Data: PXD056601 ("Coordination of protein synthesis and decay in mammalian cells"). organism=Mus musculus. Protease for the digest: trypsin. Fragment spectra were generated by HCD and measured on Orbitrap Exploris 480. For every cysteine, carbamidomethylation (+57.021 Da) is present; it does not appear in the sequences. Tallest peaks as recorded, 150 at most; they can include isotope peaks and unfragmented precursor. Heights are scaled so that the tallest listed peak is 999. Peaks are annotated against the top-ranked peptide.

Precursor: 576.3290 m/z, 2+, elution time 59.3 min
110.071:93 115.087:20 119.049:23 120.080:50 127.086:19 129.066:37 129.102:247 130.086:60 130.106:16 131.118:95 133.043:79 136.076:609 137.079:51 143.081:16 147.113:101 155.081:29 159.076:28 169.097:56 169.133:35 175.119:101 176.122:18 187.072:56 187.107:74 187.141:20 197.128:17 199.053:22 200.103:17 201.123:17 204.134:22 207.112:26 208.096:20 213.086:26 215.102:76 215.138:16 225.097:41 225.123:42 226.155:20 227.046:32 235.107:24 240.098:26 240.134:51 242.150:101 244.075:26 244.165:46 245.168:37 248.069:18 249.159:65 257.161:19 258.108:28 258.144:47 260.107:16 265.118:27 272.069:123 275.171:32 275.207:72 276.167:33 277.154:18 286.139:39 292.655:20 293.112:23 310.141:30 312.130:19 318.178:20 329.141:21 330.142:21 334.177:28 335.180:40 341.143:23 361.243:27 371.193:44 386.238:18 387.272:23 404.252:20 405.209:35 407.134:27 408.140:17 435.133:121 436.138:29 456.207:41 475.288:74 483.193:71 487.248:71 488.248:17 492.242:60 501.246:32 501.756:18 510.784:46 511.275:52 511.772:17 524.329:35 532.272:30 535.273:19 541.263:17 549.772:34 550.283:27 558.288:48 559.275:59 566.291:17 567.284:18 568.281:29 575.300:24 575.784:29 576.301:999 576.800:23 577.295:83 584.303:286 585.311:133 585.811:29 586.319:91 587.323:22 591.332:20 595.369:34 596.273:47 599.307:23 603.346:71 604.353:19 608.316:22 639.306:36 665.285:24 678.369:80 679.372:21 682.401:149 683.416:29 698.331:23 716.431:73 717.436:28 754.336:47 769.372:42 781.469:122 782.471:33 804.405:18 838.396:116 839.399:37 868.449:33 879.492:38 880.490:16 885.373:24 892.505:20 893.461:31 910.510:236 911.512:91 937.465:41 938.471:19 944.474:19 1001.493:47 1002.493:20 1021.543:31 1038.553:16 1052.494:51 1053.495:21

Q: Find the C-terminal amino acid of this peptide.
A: The residue is arginine (R).

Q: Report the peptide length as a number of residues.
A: Number of residues: 10.

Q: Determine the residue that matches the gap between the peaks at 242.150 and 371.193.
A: The gap amounts to 129.043; the matching residue is glutamate (E) at residue mass 129.043.

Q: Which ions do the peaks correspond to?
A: 175.119 (y1) | 387.272 (y3) | 524.329 (y4) | 595.369 (y5) | 682.401 (y6) | 781.469 (y7) | 910.510 (y8) | 242.150 (b2) | 371.193 (b3) | 257.161 (y2-NH3) | 892.505 (y8-H2O) | 1021.543 (y9-NH3) | 510.784 (y9-H2O++) | 511.275 (y9-NH3++) | 225.123 (b2-NH3) | 110.071 (imm. H) | 176.122 (y1 iso1) | 782.471 (y7 iso1) | 911.512 (y8 iso1)

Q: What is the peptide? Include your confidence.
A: LQEVSAHLVR
How sure: very high
Probably mixed in: SHSGNISCMDFSSNGK (3+), giving 147.113 (y1) | 204.134 (y2) | 225.097 (b2) | 312.130 (b3) | 318.178 (y3) | 405.209 (y4) | 483.193 (b5) | 492.242 (y5) | 639.306 (y6) | 754.336 (y7) | 885.373 (y8)